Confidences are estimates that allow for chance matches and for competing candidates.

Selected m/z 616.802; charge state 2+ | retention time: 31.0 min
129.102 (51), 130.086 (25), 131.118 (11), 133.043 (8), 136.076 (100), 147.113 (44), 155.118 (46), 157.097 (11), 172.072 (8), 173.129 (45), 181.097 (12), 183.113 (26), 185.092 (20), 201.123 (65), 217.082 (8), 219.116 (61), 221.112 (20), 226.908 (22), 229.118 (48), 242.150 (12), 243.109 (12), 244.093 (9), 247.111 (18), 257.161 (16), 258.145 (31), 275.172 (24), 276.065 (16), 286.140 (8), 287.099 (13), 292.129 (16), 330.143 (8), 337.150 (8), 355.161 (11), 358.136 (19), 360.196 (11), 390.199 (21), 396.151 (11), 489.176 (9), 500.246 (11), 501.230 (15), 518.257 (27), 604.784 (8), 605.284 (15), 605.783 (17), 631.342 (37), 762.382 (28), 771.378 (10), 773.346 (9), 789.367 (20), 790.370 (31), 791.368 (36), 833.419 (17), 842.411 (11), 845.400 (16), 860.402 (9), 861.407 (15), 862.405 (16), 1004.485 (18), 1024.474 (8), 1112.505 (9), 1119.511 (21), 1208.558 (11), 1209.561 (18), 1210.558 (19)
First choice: IDGNAMIQDQK
Confidence: near certain, 99%
Matched intensity: 41%; Cleavages seen: 10 of 10; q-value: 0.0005; Protein match: Sodium/calcium exchanger regulatory protein 1 (C4N147); Residues: 87-97; Residues the ladder does not order: none
Peak labels:
129.102 51 y(1)-H2O+
130.086 25 y(1)-NH3+
131.118 11 n/a
133.043 8 n/a
136.076 100 n/a
147.113 44 y(1)+
155.118 46 n/a
157.097 11 n/a
172.072 8 n/a
173.129 45 n/a
181.097 12 n/a
183.113 26 n/a
185.092 20 n/a
201.123 65 a(2)+
217.082 8 n/a
219.116 61 n/a
221.112 20 n/a
226.908 22 n/a
229.118 48 b(2)+
242.150 12 n/a
243.109 12 internal GNA
244.093 9 n/a
247.111 18 n/a
257.161 16 y(2)-H2O+
258.145 31 a(3)+
275.172 24 y(2)+
276.065 16 n/a
286.140 8 b(3)+
287.099 13 internal DGN
292.129 16 n/a
330.143 8 n/a
337.150 8 n/a
355.161 11 n/a
358.136 19 internal DGNA
360.196 11 n/a
390.199 21 y(3)+
396.151 11 n/a
489.176 9 n/a
500.246 11 y(4)-H2O+
501.230 15 y(4)-NH3+
518.257 27 y(4)+
604.784 8 n/a
605.284 15 n/a
605.783 17 n/a
631.342 37 y(5)+
762.382 28 y(6)+
771.378 10 n/a
773.346 9 n/a
789.367 20 n/a
790.370 31 n/a
791.368 36 n/a
833.419 17 y(7)+
842.411 11 n/a
845.400 16 n/a
860.402 9 n/a
861.407 15 n/a
862.405 16 n/a
1004.485 18 y(9)+
1024.474 8 n/a
1112.505 9 n/a
1119.511 21 y(10)+
1208.558 11 n/a
1209.561 18 n/a
1210.558 19 n/a

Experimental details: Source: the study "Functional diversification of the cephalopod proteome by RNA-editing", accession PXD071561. The sample derives from Doryteuthis pealeii. The peptides come from proteins digested with trypsin. Acquisition details: instrument Orbitrap Exploris 480, fragmentation HCD.